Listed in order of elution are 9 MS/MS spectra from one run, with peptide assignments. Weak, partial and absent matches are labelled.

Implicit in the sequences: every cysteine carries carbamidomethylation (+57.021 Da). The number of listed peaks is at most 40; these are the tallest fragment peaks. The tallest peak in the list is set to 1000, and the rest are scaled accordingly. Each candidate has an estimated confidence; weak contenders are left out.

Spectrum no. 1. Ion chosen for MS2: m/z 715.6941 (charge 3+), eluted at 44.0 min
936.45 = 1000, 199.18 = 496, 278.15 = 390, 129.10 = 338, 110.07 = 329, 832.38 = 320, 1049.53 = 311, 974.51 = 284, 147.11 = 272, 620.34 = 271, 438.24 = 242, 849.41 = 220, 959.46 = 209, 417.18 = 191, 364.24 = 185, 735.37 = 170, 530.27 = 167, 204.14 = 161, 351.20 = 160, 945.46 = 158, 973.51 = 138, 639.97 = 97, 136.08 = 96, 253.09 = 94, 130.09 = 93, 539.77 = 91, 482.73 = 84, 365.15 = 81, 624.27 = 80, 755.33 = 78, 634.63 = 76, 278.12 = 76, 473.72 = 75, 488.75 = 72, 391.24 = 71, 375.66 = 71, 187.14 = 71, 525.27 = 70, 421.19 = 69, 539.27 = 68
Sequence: LIHDDKGNTTISNDGATIMK at M+1 (0.99)
Molecular formula: C89H150N26O33S
From protein: T-complex protein 1 subunit eta (LOC101247034, A0A3Q7GYZ2)
Annotated peaks: 110.07 Imm-H; 129.10 y1-H2O; 130.09 y1-NH3; 147.11 y1; 199.18 a2; 253.09 int(HD); 278.15 y2; 364.24 b3; 391.24 y3; 488.75 b9-H2O 2+; 525.27 y10 2+; 539.27 b10-H2O 2+; 539.77 b10-NH3 2+; 620.34 y6; 639.97 y18 3+; 735.37 y7; 832.38 y8-NH3; 849.41 y8; 936.45 y9; 959.46 y18 2+; 1049.53 y10

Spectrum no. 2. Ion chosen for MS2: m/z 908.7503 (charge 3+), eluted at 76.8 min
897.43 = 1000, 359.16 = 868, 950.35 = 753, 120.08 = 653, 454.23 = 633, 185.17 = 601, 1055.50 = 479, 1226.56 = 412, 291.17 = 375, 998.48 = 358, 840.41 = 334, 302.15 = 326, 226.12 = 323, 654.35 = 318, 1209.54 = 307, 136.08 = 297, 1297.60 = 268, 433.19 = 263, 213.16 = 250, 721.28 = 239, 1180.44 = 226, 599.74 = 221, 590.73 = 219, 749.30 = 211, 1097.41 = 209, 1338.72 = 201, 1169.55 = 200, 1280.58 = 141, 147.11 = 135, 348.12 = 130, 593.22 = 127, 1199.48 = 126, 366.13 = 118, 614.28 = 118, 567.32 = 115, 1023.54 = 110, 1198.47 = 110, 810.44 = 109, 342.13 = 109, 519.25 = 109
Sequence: VIPGFM[+15.9949]CQGGDFTAGNGTGGESIYGSK at M+1 (0.85); else another sequence or form (0.15)
Molecular formula: C116H175N31O41S2
From protein: Peptidyl-prolyl cis-trans isomerase (LOC101254541, A0A3Q7JCM7)
Annotated peaks: 120.08 Imm-F; 136.08 Imm-Y; 147.11 y1; 185.17 a2; 213.16 b2; 291.17 y3; 302.15 int(PGF); 454.23 y4; 519.25 y11-H2O 2+; 567.32 y5; 654.35 y6; 840.41 y8; 897.43 y9; 998.48 y10; 1055.50 y11; 1169.55 y12; 1209.54 y13-NH3; 1226.56 y13; 1280.58 y14-NH3; 1297.60 y14

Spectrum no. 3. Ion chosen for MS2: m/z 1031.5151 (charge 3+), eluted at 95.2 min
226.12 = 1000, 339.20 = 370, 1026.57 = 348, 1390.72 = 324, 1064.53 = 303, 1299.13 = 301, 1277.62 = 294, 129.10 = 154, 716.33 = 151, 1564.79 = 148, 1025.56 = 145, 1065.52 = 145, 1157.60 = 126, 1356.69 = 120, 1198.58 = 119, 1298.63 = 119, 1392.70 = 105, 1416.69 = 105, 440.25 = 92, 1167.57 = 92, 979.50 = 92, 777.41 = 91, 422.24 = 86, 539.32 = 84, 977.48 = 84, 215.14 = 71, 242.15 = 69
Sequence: GVPQITVCFDIDAN[+0.9840]GILNVSAEDKTTGQK at M+1 (0.70); else GVPQITVCFDIDANGILNVSAEDKTTGQK at M+2 (0.10); else GVPQ[+0.9840]ITVCFDIDANGILNVSAEDKTTGQK at M+1 (0.10)
Annotated peaks under the best match: 129.10 a2; 339.20 int(PQI); 539.32 int(PQITV); 777.41 y7; 977.48 y9; 979.50 y19-NH3 2+; 1064.53 y10; 1277.62 y12; 1299.13 y24 2+; 1390.72 y13; 1416.69 b13

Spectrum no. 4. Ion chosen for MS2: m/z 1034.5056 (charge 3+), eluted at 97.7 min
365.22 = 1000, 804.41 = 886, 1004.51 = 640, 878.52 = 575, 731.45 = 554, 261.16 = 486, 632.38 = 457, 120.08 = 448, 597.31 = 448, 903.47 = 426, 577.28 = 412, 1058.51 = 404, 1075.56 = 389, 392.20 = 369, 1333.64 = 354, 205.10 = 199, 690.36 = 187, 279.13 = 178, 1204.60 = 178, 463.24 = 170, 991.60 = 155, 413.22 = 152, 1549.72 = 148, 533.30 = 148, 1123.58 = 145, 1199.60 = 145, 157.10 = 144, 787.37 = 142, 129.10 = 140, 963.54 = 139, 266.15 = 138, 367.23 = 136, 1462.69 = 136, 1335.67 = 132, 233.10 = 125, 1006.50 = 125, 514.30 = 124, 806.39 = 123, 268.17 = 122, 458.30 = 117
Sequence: TMPPAVPAVVFLSGGQSEEEATVNLNAMNK (0.90)
Molecular formula: C134H217N35O45S2
Annotated peaks: 120.08 Imm-F; 129.10 y1-H2O; 205.10 a2; 233.10 b2; 261.16 y2; 266.15 int(PPA); 268.17 int(PAV); 365.22 int(PPAV); 367.23 int(VPAV); 392.20 y3; 413.22 int(NLNA); 463.24 y4; 514.30 int(PAVVF); 577.28 y5; 597.31 b6; 690.36 y6; 787.37 y7-NH3; 804.41 y7; 903.47 y8; 963.54 b10; 1004.51 y9; 1075.56 y10; 1204.60 y11; 1333.64 y12; 1462.69 y13; 1549.72 y14

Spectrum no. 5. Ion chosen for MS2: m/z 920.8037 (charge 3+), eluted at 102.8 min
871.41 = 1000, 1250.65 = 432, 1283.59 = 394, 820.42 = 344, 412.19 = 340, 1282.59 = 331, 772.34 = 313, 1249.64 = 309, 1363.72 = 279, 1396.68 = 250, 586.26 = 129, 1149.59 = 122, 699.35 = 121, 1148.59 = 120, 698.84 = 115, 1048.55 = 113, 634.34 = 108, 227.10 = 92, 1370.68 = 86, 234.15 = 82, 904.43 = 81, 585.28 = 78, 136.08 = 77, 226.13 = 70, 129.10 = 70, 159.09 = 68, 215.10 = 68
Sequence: DVYAHWVPEANIITTNLWSAELSK at M+3 (0.90)
Molecular formula: C127H189N31O38
From protein: UDP-glucose 6-dehydrogenase (LOC101263958, A0A3Q7F9B8)
Annotated peaks: 129.10 y1-H2O; 136.08 Imm-Y; 159.09 Imm-W; 215.10 b2; 227.10 int(PE); 234.15 y2; 412.19 int(PEAN); 586.26 b5; 634.34 y6; 772.34 b6; 820.42 y7; 871.41 b7; 904.43 b16-NH3 2+; 1148.59 y10; 1149.59 y10 13C; 1249.64 y11; 1250.65 y11 13C; 1282.59 b11; 1283.59 b11 13C

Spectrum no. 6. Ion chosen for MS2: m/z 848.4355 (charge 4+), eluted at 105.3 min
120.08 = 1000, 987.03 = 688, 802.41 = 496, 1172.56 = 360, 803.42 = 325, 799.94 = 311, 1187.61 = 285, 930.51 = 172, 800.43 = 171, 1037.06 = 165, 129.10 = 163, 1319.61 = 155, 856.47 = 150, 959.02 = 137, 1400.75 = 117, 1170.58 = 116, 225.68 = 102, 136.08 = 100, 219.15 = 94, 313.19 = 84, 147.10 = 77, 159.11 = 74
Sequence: EKLVDTN[+0.9840]GAGDAFVGGFLAQLVQEKPIADCVK (0.90)
Molecular formula: C150H240N38O49S
From protein: Adenosine kinase (A0A3Q7IN91)
Annotated peaks: 120.08 Imm-F; 129.10 y1-H2O; 313.19 int(LAQ); 799.94 y14 2+; 802.41 y7; 856.47 y15 2+; 930.51 y8; 987.03 y18 2+; 1170.58 y10-NH3; 1172.56 b12; 1187.61 y10; 1319.61 b13

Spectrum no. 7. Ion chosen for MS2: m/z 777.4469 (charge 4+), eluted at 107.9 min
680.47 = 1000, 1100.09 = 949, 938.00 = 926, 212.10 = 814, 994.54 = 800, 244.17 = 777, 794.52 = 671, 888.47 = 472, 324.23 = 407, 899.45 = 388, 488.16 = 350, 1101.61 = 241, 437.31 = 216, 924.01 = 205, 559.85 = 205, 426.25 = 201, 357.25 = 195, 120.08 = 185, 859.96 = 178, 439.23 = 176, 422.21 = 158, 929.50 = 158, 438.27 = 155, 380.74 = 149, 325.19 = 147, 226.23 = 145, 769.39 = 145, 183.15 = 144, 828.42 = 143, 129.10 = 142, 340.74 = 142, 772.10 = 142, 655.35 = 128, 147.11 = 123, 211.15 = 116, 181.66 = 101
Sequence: NDEELGKLLAGVTIAHGGVLPNINPILLPK at M+1 (0.90)
Molecular formula: C141H237N37O41
From protein: Histone H2A (A0A3Q7J176)
Annotated peaks: 129.10 y1-H2O; 147.11 y1; 183.15 int(LP-CO); 211.15 int(LP); 212.10 int(PN); 244.17 y2; 324.23 int(PIL); 325.19 int(LPN); 340.74 y6 2+; 357.25 y3; 437.31 int(PILL); 438.27 int(LPNI); 439.23 int(PNIN); 488.16 b4; 559.85 y10 2+; 680.47 y6; 794.52 y7; 859.96 b17 2+; 888.47 b18 2+; 899.45 b8; 938.00 b19 2+; 994.54 b20 2+; 1100.09 b22 2+

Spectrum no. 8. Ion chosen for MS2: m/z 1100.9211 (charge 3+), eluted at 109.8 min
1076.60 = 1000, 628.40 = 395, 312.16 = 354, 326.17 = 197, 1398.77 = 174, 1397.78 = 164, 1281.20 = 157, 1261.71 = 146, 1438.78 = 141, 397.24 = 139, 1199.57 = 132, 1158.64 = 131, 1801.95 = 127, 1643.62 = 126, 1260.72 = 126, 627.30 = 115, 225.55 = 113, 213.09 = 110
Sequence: VPDLSDLSSADVVSLLQYHAIPSYTPIGTLK at M+1 (0.85); else another sequence or form (0.15)
Molecular formula: C150H239N35O48
From protein: FAS1 domain-containing protein (A0A3Q7ELA6)
Annotated peaks: 213.09 int(PD); 312.16 b3; 326.17 int(PDL); 627.30 b6; 628.40 y6; 1076.60 y10; 1199.57 b12; 1260.72 y12; 1397.78 y13

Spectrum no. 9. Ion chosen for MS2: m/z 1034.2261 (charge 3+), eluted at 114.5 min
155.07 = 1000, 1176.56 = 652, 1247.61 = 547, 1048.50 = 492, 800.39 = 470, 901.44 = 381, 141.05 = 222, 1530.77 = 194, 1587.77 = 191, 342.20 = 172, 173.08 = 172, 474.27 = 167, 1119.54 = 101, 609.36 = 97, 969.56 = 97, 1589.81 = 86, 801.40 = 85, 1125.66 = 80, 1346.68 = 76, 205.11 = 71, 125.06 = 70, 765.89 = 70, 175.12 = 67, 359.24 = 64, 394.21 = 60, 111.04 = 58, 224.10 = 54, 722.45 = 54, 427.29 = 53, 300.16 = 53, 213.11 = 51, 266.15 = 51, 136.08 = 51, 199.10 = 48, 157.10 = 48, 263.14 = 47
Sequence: IIDLATLTGAIM[+15.9949]VALGPSVAGAFTPNDDLAR at M+1 (0.90)
Molecular formula: C137H227N35O44S
Annotated peaks: 175.12 y1; 300.16 int(DLA); 342.20 b3; 359.24 y3; 474.27 y4; 609.36 b6-H2O; 722.45 b7-H2O; 765.89 y15 2+; 800.39 y7; 901.44 y8; 969.56 b10; 1048.50 y9; 1119.54 y10; 1176.56 y11; 1247.61 y12; 1346.68 y13; 1530.77 y15; 1587.77 y16

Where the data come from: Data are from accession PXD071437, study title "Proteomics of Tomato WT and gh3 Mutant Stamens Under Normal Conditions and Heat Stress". Sample species: Solanum lycopersicum. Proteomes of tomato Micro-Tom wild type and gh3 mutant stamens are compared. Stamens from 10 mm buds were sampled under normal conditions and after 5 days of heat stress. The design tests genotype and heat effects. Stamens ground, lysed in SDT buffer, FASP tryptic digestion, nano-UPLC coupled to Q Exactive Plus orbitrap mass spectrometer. Experimental condition: strain: Micro-Tom; material: stamens from 10 mm floral buds. Digestion was done with trypsin.